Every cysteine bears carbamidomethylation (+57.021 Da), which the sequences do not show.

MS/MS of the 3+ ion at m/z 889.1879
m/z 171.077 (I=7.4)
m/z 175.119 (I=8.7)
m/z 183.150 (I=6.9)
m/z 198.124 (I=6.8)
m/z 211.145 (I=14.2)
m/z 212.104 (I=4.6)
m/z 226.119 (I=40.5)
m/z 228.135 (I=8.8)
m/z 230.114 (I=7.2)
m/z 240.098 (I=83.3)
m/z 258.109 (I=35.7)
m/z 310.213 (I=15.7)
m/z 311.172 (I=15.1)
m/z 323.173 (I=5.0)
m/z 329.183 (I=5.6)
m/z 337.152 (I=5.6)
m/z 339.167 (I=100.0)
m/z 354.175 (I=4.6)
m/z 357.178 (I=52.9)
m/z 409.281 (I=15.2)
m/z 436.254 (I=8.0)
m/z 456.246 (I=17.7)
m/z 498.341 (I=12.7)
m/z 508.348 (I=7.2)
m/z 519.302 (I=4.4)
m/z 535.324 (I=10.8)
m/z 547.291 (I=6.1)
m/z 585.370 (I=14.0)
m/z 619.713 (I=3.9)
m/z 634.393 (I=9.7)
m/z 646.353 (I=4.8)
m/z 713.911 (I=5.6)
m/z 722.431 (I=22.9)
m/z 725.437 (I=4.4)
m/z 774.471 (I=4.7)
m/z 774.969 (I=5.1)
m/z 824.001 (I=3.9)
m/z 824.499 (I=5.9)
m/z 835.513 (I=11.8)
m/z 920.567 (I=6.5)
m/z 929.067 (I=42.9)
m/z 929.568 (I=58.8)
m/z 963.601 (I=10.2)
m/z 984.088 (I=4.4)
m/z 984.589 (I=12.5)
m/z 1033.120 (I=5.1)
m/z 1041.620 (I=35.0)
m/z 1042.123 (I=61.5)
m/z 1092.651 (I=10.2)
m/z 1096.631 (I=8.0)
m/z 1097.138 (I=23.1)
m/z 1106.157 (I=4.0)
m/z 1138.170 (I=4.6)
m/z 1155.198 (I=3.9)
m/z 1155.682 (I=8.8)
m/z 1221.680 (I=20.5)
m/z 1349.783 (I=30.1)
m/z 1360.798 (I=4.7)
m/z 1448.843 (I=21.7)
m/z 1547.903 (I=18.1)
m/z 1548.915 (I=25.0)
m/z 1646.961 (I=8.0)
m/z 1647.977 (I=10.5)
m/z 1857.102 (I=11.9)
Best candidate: (fo)-AASVVQPQPLVVVKEEKIHSPIIR
Match confidence: 90%
Modified residues: formylation on the N-terminus
Theoretical neutral mass: 2664.5327 Da
Share of listed intensity explained: 92%
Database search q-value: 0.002
Taxon: Homo sapiens
Precursor neutral mass: 2664.542 Da
Order not shown by the fragments: A1-A2, P7-Q8, P9-L10, P21-I23
Identified fragments: 339.167 -> b4-H2O, 240.098 -> b3-H2O, 1042.123 -> y18(2+) 13C, 929.568 -> y16(2+) 13C, 357.178 -> b4, 929.067 -> y16(2+), 226.119 -> int. QP, 258.109 -> b3, 1041.620 -> y18(2+), 1349.783 -> y11, 1548.915 -> y13 13C, 1097.138 -> y19-NH3(2+), 722.431 -> y6, 1448.843 -> y12, 1221.680 -> y10, 1547.903 -> y13, 456.246 -> b5, 310.213 -> int. PLV, 409.281 -> int. PLVV, 211.145 -> int. PL, 585.370 -> y5, 498.341 -> y4, 984.589 -> y17-NH3(2+), 1857.102 -> y16, 835.513 -> y7, 535.324 -> int. PQPLV, 1092.651 -> y9, 963.601 -> y8, 634.393 -> int. PQPLVV, 228.135 -> int. VQ, 175.119 -> y1, 1096.631 -> y19-H2O(2+), 436.254 -> int. PQPL, 171.077 -> b2, 230.114 -> a3, 508.348 -> int. PLVVV, 183.150 -> int. PL-CO, 198.124 -> int. QP-CO, 920.567 -> y16-NH3(2+), 824.499 -> y14(2+) 13C, 329.183 -> a4, 713.911 -> b14-H2O(2+), 774.969 -> y13(2+) 13C, 1033.120 -> y18-NH3(2+), 323.173 -> int. PQP, 774.471 -> y13(2+), 354.175 -> int. QPQ, 984.088 -> y17-H2O(2+), 824.001 -> y14(2+), 1155.198 -> y20(2+)

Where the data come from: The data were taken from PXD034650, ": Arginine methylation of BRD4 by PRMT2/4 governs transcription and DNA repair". The sample was obtained from Homo sapiens. Sample conditions: strain: HEK293T; material: Myc-BRD4 immunoprecipitate gel band; genotype: overexpression of Myc-BRD4. The peptides come from proteins digested with trypsin. MS2 spectra: HCD, acquired on Orbitrap Fusion Lumos.